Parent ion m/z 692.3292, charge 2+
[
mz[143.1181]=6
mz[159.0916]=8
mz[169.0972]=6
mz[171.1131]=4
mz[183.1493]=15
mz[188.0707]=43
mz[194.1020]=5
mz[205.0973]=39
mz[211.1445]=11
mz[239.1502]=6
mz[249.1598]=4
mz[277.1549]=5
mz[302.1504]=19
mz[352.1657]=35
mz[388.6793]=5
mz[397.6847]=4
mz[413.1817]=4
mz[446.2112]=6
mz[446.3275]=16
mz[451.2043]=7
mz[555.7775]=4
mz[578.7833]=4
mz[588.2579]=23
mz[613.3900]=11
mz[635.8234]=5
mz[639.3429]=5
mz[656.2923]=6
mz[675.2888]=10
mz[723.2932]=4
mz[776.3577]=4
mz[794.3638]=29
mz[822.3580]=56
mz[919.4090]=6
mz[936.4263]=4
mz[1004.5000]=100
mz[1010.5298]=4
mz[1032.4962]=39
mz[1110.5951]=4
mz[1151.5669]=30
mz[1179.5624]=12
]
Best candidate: VRC[+57.0215]GDSFPIFW (99%)
Modifications: carbamidomethylation on C3 | Molecular formula: C65H90N16O16S | Intensity explained: 66% | Bonds covered: 6 of 10 | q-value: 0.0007 | Residues the ladder does not order: V1-D5
Peak labels:
159.0916: imm(W)
205.0973: y1
239.1502: b2-NH3
352.1657: y2
451.2043: b8-H2O(2+)
588.2579: b5
675.2888: b6
794.3638: a7
822.3580: b7
919.4090: b8
1004.5000: a9
1032.4962: b9
1151.5669: a10
1179.5624: b10

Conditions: The biological material was derived from Caenorhabditis elegans. The sample: strain: syp-4::ha(ie29); gfp::cosa-1(meIs8); genotype: HA-tagged SYP-4, GFP-tagged COSA-1; material: meiotic nuclei from germline; time: young adult (48 hours after L1); medium: peptone-enriched nematode growth medium with E. coli OP50; treatment: bait: anti-HA antibody (SYP-4::HA); extract: anti-HA immunoprecipitation, in-gel digestion. The proteins underwent chymotrypsin digestion.